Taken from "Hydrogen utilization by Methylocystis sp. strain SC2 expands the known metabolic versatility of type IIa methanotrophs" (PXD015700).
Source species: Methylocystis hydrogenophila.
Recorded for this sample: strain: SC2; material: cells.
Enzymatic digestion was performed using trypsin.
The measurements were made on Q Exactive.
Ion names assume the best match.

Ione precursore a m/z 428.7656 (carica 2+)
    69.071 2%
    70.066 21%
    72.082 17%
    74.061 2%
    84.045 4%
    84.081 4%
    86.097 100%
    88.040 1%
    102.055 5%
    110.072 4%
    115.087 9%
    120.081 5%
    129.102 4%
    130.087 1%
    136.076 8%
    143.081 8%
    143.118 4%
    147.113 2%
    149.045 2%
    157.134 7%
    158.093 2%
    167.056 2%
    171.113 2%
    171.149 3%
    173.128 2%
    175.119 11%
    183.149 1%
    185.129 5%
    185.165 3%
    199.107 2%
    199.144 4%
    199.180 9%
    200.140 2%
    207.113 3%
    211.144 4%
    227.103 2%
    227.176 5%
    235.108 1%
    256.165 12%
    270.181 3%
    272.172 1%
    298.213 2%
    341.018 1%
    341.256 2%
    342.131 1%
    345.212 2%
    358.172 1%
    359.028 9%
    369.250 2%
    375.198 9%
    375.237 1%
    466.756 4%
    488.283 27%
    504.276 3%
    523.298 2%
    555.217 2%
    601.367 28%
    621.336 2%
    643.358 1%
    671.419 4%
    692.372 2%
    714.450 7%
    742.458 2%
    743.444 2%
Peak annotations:
y1+ +R: 175.119
y3+ +AE: 375.198
y4+ +L: 488.283
y5+ +L: 601.367
y6+ +I: 714.450
b2+ +AA: 143.081
b3+ +I: 256.165
b4+ +L: 369.250
y1-NH3+: 158.093
y3-NH3+: 358.172
a2+: 115.087
a4+: 341.256
int(AI-CO): 157.134
int(AI): 185.129
int(IL-CO): 199.180
int(IL): 227.176
int(AIL): 298.213
Imm-E-H2O: 84.045
Imm-L/I: 86.097
Imm-E: 102.055
First choice: AAILLAER
ID confidence: 0.98
Other candidates: none in contention
Formula: C38H69N11O11
Precursor error: -1.3 ppm
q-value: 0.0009